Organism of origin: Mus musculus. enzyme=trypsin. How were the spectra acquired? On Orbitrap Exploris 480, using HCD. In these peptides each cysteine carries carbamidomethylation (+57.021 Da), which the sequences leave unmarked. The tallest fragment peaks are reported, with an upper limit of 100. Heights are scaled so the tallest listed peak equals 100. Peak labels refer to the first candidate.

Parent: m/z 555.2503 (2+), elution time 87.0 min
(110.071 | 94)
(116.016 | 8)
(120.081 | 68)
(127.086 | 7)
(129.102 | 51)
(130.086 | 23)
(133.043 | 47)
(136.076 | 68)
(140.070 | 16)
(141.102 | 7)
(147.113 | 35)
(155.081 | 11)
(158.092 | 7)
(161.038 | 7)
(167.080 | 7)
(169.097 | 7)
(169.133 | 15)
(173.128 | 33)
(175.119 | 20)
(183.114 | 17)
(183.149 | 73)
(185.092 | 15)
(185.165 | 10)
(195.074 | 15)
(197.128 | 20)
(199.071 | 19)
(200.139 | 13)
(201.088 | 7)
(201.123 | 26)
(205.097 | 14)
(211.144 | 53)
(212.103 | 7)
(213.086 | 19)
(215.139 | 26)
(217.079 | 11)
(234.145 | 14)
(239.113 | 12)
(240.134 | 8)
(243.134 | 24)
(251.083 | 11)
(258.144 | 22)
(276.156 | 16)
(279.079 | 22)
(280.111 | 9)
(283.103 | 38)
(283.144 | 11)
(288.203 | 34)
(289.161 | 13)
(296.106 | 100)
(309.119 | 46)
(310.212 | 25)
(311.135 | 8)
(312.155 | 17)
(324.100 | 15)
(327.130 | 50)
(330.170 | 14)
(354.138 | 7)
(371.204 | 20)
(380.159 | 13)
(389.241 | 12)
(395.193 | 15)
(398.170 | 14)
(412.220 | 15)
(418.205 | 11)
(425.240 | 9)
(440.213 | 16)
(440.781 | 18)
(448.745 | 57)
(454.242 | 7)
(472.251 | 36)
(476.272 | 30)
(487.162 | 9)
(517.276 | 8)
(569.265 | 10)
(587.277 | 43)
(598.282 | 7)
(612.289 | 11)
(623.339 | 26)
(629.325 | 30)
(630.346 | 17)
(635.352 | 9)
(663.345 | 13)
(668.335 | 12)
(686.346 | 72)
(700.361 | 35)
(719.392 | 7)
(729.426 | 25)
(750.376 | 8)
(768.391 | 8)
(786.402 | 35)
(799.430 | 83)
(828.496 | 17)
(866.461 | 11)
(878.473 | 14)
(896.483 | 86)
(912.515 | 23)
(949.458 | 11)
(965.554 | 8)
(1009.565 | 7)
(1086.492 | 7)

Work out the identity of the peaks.
147.113  y(1)
276.156  y(2)
389.241  y(3)
476.272  y(4)
623.339  y(5)
786.402  y(6)
949.458  y(7)
324.100  b(2)
487.162  b(3)
129.102  y(1)-H2O
130.086  y(1)-NH3
258.144  y(2)-H2O
768.391  y(6)-H2O
133.043  a(1)
296.106  a(2)
380.159  int YFS-H2O
398.170  int YFS
120.081  immonium F
136.076  immonium Y

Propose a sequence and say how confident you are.
CYYFSLEK
Certainty: firm, 99%
Further peaks fit a co-eluting peptide: VPLVAPEDLR [z=2] - y(1) 175.119, b(2) 197.128, y(2) 288.203, b(3) 310.212, y(5) 629.325, y(6) 700.361, y(7) 799.430, y(8) 912.515, y(9) 1009.565